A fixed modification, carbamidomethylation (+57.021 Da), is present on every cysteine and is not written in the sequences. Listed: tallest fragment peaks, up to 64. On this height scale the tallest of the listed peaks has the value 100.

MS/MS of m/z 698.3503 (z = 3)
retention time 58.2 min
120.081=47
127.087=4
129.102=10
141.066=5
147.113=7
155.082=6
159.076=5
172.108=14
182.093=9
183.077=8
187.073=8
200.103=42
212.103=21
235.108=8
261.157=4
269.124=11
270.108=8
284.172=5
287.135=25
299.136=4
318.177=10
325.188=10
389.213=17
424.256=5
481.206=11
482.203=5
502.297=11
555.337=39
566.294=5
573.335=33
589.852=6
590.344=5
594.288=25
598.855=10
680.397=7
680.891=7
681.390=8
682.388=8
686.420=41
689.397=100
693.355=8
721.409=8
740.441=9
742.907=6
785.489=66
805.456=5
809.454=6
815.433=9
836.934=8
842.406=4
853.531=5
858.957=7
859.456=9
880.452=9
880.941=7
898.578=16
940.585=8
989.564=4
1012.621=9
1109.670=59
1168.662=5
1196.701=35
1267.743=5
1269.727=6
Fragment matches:
m/z 147.11: y1 +K
m/z 284.17: y2 +H
m/z 740.44: y6
m/z 853.53: y7 +L
m/z 1168.66: y10 +DLS
m/z 1269.73: y11 +T
m/z 742.91: y13++ +SQ
m/z 836.93: y15++ +GM
m/z 880.45: y16++ +S
m/z 187.07: b2 +AD
m/z 129.10: y1-H2O
m/z 159.08: a2
m/z 120.08: Imm-F
What it could be:
1. ADFSGMSQTDLSLSK[Carbamyl]VVHK	possible
Measured neutral mass: 2092.029 Da

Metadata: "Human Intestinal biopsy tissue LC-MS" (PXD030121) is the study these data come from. The biological material was derived from Homo sapiens. The sample: material: colon biopsy tissue; clinical group: severe ulcerative colitis; treatment: none (no infliximab history). Proteolytic enzyme: trypsin. Setup: Orbitrap Exploris 480, HCD.